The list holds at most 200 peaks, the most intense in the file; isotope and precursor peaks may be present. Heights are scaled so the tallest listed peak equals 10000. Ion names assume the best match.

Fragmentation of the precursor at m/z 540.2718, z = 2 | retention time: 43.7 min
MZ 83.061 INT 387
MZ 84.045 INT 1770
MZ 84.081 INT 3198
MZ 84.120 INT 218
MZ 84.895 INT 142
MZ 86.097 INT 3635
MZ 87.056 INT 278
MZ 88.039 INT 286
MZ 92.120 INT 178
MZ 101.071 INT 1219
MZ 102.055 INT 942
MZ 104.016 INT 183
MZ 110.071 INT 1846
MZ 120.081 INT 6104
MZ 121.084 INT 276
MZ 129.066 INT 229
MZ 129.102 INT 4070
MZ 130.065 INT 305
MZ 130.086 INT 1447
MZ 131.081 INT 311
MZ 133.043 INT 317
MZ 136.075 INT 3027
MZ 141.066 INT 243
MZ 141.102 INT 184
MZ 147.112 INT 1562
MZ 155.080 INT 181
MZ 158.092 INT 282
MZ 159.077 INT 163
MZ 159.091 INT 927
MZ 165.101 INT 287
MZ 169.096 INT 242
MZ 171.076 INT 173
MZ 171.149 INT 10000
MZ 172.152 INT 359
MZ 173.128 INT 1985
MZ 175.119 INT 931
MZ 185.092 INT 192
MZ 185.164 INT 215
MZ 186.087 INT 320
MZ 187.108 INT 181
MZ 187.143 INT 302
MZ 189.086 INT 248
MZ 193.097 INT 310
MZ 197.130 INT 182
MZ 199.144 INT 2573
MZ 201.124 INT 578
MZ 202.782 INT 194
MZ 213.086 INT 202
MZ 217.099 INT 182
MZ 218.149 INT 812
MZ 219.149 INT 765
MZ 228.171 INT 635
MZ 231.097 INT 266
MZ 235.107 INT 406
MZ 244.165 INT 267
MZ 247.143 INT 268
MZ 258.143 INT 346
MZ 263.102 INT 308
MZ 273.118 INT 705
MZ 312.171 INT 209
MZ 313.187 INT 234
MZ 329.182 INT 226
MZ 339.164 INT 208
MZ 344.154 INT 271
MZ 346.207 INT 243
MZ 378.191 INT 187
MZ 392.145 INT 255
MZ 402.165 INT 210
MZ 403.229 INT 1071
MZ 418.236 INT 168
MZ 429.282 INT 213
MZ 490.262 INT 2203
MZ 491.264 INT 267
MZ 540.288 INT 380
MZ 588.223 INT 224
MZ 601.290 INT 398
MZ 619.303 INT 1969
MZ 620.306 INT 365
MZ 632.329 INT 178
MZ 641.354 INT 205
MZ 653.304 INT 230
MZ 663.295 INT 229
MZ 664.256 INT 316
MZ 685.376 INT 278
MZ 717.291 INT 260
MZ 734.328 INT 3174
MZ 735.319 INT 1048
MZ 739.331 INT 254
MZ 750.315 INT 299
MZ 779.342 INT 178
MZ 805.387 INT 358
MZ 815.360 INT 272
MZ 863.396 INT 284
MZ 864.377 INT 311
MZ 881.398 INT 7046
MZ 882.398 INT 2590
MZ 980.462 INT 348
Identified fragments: 147.112 y1, 218.149 y2, 403.229 y4, 490.262 y5, 619.303 y6, 881.398 y8, 980.462 y9, 199.144 b2, 734.328 b7, 129.102 y1-H2O, 130.086 y1-NH3, 201.124 y2-NH3, 329.182 y3-NH3, 601.290 y6-H2O, 864.377 y8-NH3, 171.149 a2, 158.092 internal GQ-CO, 186.087 internal GQ, 219.149 internal VF-CO, 235.107 internal FD-CO, 247.143 internal VF, 263.102 internal FD, 273.118 internal SGQ, 344.154 internal SGQA, 392.145 internal FDE, 84.045 imm E-H2O, 84.081 imm K-NH3, 88.039 imm D, 101.071 imm Q, 102.055 imm E, 120.081 imm F, 121.084 imm F isotope, 172.152 a2 isotope, 491.264 y5 isotope, 620.306 y6 isotope, 882.398 y8 isotope
Sequences that fit:
1) VVFDESGQAK [firm]
Mass error: -0.4 ppm
Backbone bonds with an ion: 8 of 9
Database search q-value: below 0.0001
Measured neutral mass: 1078.529 Da
Residues whose order the peaks leave open: F3-D4

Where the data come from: The sample analysed here came from Mytilus edulis. The sample: material: digestive gland mitochondria; extract: phosphoprotein enrichment; treatment: normoxic control. The protease used was trypsin. Data were collected on Q Exactive.